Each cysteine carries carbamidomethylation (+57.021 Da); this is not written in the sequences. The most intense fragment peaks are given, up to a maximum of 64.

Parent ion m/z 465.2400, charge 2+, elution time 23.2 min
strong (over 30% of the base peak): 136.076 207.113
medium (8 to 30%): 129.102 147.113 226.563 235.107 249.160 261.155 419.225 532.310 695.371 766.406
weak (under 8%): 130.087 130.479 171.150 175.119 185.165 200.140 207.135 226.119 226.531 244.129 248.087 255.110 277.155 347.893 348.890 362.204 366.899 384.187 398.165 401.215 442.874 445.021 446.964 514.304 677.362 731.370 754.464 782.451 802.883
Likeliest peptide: YAYIGTNK
Conf.: near certain, 99%
Monoisotopic mass: 928.4654 Da; Precursor mass error: +0.0 ppm; Protein: Transketolase-like pyrimidine-binding domain-containing protein (FOMPIDRAFT_1155393, S8G5V1)
Peak annotations:
- 129.10: y1-H2O
- 130.09: y1-NH3
- 136.08: immonium Y
- 147.11: y1
- 207.11: a2
- 235.11: b2
- 244.13: y2-NH3
- 249.16: internal YI-CO
- 261.16: y2
- 277.16: internal YI
- 362.20: y3
- 401.22: y4-H2O
- 419.23: y4
- 514.30: y5-H2O
- 532.31: y5
- 677.36: y6-H2O
- 695.37: y6
- 766.41: y7

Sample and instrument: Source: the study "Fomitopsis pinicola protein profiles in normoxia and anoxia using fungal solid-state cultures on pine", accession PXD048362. The sample was taken from Fomitopsis pinicola. Cleavage enzyme: trypsin. Acquisition was done on Orbitrap Exploris 480.